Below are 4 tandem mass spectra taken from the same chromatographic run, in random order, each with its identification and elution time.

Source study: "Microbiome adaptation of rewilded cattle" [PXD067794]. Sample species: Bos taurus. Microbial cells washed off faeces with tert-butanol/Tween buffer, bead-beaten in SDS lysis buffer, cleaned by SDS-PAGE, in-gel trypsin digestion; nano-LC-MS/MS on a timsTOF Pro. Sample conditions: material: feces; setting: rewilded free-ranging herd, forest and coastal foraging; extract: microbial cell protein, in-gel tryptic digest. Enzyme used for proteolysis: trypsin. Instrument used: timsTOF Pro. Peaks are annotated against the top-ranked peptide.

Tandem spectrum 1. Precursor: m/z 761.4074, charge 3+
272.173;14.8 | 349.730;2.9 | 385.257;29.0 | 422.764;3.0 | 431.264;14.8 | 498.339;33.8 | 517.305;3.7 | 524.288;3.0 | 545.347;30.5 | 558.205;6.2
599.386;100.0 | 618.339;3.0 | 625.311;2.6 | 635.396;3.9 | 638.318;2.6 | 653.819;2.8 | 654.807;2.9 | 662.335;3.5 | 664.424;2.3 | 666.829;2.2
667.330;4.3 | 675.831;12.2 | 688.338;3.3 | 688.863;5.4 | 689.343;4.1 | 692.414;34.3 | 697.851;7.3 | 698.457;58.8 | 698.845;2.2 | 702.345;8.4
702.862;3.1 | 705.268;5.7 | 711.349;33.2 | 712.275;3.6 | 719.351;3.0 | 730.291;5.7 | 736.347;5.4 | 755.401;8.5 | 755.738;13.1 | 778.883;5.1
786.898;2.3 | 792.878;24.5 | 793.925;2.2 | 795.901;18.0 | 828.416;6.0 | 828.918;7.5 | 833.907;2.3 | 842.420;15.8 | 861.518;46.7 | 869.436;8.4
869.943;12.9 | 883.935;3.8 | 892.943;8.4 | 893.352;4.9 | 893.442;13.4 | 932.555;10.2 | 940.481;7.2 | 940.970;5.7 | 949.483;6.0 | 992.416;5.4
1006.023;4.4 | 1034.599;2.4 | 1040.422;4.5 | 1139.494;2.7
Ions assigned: 272.173: y2+ | 349.730: y6++ | 385.257: y3+ | 431.264: y7++ | 498.339: y4+ | 517.305: y9++ | 524.288: b9++ | 545.347: b5+ | 558.205: int(PEQ(+0.98)SD) | 599.386: y5+ | 618.339: y11++ | 625.311: b11++ | 666.829: b12-H2O++ | 667.330: b12-NH3++ | 675.831: b12++ | 692.414: b6+ | 698.457: y6+ | 702.345: b13-H2O++ | 711.349: b13++ | 755.401: precursor-H2O+++ | 755.738: precursor-NH3+++ | 786.898: y14-H2O++ | 792.878: b14++ | 795.901: y14++ | 833.907: b15-NH3++ | 842.420: b15++ | 861.518: y7+ | 869.436: y15++ | 869.943: y15++ isotope | 883.935: b16-H2O++ | 892.943: b16++ | 893.442: b16++ isotope | 932.555: y8+ | 940.481: b17-H2O++ | 940.970: b17-NH3++ | 949.483: b17++ | 1006.023: b18++
Peptide candidates:
1. GKVFIFPEQ(+0.98)SDTAYVTLIPR - 0.95
Elution time: 70.1 minutes

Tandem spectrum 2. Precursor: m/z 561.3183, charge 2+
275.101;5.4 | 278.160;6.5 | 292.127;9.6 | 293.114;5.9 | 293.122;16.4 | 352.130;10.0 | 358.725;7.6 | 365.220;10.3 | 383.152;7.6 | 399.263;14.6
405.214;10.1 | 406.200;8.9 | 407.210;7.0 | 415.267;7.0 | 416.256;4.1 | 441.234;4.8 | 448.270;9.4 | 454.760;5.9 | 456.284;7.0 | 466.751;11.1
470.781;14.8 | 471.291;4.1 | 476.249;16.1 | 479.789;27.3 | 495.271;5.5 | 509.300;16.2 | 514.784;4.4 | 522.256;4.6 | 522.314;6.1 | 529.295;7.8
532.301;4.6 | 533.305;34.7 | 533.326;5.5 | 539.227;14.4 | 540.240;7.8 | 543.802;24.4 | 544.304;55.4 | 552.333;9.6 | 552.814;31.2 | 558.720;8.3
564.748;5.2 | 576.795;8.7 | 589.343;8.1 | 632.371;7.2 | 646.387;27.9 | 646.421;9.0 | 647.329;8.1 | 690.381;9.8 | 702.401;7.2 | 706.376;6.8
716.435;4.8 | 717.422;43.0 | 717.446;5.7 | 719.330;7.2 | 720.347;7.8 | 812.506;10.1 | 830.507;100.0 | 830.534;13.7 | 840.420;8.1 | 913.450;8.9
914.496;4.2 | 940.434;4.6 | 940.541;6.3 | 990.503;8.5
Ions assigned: 275.101: b2-NH3+ | 292.127: b2+ | 399.263: int(LAIT) | 405.214: b3+ | 470.781: y8-H2O++ | 476.249: b4+ | 479.789: y8++ | 533.305: y4+ | 552.814: precursor-NH3++ | 589.343: b5+ | 646.387: y5+ | 690.381: b6+ | 717.422: y6+ | 812.506: y7-H2O+ | 830.507: y7+ | 940.541: y8-H2O+
Peptide candidates:
1. YQLAITQ(+0.98)RK - 0.95
Elution time: 20.4 minutes

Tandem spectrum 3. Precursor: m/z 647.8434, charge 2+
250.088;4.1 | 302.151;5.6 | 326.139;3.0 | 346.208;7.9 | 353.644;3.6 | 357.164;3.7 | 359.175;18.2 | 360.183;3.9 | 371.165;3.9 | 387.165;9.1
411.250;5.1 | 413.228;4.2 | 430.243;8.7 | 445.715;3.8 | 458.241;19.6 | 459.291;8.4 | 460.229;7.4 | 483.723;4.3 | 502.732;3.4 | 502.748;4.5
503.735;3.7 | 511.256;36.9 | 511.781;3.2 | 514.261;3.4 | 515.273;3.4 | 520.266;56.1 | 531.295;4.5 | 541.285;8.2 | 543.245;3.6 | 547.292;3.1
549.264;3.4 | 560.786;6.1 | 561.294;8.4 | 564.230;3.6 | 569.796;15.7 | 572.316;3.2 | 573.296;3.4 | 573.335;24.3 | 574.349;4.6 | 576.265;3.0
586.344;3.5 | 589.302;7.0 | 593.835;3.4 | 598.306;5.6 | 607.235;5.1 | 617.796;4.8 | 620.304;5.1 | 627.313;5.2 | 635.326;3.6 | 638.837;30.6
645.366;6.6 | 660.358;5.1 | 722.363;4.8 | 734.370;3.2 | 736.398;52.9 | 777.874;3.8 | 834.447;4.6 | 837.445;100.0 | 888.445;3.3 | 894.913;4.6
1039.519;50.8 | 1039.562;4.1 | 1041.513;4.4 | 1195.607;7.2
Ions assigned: 302.151: int(VW(+15.99)) | 346.208: y3+ | 430.243: a4+ | 458.241: b4+ | 459.291: y4+ | 511.256: y8-H2O++ | 520.266: y8++ | 560.786: y9-H2O++ | 569.796: y9++ | 573.335: y5+ | 589.302: y10-H2O++ | 598.306: y10++ | 638.837: precursor-H2O++ | 736.398: y6+ | 837.445: y7+ | 1039.519: y8+ | 1195.607: y10+
Peptide candidates:
1. VGVW(+15.99)TYNIQAK - 0.90
Elution time: 38.6 minutes

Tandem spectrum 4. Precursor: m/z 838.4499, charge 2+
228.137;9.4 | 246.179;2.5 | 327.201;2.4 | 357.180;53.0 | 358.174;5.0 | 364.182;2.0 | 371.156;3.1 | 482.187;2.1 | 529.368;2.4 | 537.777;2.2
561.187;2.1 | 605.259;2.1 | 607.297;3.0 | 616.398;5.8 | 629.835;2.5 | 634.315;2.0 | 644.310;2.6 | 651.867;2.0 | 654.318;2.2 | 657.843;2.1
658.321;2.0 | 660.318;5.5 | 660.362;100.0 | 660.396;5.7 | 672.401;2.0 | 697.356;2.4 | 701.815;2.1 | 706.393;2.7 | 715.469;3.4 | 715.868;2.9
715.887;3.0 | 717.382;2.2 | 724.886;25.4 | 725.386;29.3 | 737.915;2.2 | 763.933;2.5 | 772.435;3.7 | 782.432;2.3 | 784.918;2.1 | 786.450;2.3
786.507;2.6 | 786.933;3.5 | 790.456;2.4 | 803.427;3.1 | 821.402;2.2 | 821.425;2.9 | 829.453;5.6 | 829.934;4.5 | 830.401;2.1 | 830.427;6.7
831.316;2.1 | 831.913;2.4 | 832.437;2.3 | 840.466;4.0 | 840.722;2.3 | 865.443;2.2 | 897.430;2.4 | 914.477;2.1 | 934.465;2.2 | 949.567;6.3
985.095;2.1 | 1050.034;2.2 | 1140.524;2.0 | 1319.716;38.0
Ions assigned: 246.179: y2+ | 357.180: b3+ | 371.156: int(Q(+0.98)PGS) | 529.368: y5+ | 616.398: y6+ | 660.362: y13++ | 715.469: y7+ | 724.886: y14++ | 725.386: y14++ isotope | 786.507: y8+ | 829.934: precursor-NH3++ | 949.567: y9+ | 1319.716: y13+
Peptide candidates:
1. NLQ(+0.98)PGSEYAVSLVAVK - 0.99
Elution time: 54.3 minutes